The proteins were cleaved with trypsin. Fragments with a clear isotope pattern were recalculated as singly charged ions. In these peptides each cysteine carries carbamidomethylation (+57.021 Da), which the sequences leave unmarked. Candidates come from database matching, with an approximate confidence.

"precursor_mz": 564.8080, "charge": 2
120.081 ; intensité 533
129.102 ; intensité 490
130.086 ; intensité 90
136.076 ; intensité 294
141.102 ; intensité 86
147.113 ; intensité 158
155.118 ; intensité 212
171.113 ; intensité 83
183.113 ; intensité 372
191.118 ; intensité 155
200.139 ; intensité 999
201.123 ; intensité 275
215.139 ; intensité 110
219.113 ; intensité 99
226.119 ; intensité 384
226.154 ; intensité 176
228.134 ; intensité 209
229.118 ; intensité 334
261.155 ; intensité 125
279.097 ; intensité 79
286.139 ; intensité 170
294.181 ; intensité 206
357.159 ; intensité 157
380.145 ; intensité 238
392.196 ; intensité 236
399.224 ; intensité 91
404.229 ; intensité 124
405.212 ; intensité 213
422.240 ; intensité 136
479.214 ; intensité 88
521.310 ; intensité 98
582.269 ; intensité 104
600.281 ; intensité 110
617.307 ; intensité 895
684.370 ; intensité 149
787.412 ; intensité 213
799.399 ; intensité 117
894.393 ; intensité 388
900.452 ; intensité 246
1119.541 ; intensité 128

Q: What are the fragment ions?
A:
129.102  y1-H2O
130.086  y1-NH3
147.113  y1
201.123  a2
229.118  b2
261.155  y2
286.139  int(DIG)
357.159  int(PQM)
392.196  y3
399.224  b4
600.281  y5-NH3
617.307  y5
787.412  y7

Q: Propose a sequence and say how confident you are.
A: IDIGLPQMNK, 0.99

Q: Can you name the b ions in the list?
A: b2 and b4.

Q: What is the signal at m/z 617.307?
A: You are looking at y5 at m/z 617.307, which corresponds to the last 5 residues (PQMNK), charge 1+.

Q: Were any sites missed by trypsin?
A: There are none.